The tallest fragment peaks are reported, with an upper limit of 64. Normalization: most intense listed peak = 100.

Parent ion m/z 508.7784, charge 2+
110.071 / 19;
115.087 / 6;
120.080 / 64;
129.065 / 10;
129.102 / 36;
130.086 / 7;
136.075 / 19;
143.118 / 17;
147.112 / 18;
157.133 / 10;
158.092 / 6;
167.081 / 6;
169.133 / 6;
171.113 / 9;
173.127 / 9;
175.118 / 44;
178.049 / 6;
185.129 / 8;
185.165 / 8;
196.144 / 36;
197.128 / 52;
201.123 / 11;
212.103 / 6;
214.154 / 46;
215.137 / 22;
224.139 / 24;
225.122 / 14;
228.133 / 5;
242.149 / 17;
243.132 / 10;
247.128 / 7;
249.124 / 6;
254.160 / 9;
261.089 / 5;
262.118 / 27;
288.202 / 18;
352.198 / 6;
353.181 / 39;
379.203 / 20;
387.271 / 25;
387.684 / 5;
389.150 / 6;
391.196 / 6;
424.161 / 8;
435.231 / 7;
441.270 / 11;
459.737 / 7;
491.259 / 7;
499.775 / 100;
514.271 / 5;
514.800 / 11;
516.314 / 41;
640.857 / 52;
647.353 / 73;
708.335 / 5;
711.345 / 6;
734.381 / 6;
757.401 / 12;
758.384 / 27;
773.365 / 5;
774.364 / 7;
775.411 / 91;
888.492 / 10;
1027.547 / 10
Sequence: QLQMEVIR (0.99)
Modifications: none | Elemental formula: C43H77N13O13S | Theoretical neutral mass: 1015.5485 Da | Precursor error: -6.1 ppm | Bonds covered: 7 of 7 | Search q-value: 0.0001 | Order taken from the database: none
Fragment annotation: y1-NH3 = 158.09; y1 = 175.12; a2 = 214.15; b2-H2O = 224.14; b2-NH3 = 225.12; b2 = 242.15; ME internal = 261.09; y2 = 288.20; b3-H2O = 352.20; b3-NH3 = 353.18; y6-H2O^2 = 379.20; y3 = 387.27; QME internal = 389.15; p-H2O^2 = 499.78; y4 = 516.31; y5 = 647.35; b6-H2O = 711.35; y6-H2O = 757.40; y6-NH3 = 758.38; y6 = 775.41; y7 = 888.49

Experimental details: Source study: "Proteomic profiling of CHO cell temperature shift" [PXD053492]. Sample from Cricetulus griseus. Experimental condition: strain: CHO-K1 (monoclonal antibody producing); material: cells; medium: SFM-II; treatment: temperature shift to 31 °C. Digestion enzyme: trypsin. Instrument: Orbitrap Eclipse; fragmentation: HCD.